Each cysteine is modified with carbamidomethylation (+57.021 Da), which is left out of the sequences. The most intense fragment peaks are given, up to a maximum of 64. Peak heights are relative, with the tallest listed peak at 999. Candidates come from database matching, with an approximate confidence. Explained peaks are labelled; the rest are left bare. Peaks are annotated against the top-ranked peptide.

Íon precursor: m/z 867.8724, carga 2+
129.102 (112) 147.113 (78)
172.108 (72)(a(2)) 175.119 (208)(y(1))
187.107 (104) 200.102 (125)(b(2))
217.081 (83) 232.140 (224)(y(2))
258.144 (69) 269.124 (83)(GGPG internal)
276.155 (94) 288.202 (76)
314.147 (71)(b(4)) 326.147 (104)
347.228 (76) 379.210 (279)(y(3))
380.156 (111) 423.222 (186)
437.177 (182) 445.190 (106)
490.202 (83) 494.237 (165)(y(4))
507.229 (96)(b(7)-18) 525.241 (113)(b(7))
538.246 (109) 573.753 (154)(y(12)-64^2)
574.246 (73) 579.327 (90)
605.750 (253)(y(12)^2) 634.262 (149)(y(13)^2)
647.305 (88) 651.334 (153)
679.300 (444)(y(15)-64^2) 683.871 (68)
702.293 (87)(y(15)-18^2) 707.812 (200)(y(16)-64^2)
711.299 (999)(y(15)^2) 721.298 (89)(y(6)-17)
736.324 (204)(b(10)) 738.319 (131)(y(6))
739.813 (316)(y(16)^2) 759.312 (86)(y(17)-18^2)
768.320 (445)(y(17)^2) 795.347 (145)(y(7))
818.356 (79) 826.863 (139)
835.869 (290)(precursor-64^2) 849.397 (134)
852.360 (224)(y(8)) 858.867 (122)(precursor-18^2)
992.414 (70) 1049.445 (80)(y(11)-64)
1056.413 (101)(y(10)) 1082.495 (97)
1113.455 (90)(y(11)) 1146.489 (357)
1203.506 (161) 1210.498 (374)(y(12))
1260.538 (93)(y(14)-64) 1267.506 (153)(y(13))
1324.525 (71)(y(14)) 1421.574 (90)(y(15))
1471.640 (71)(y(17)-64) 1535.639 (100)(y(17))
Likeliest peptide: AQGGPGGPGGM[Oxidation]GGPM[Oxidation]DFGR
Estimated confidence: 99%
Competing matches: none found
PTMs: oxidation on M11 and oxidation on M15; Elemental formula: C70H107N23O25S2; Monoisotopic mass: 1733.7250 Da; Error: +3.0 ppm; Intensity explained: 69%; Backbone bonds with an ion: 16 of 18; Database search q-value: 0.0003; From protein: AAA+ ATPase domain-containing protein (Mp_3g08790, A0AAF6AYT4); Protein's organism: Marchantia polymorpha

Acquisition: Sample: Marchantia polymorpha. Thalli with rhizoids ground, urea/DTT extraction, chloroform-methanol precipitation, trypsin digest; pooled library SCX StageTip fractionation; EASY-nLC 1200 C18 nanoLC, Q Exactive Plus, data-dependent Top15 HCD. Sample conditions: run type: fraction series; material: thallus with rhizoids; pooled conditions: Tak-1, Tak-2, Mpfer-1, Mpmri-1; extract: strong cation exchange fractionation; fraction: SCX fraction 5. The protease here was trypsin. Peptides were fragmented with HCD and the spectra were recorded on Q Exactive Plus.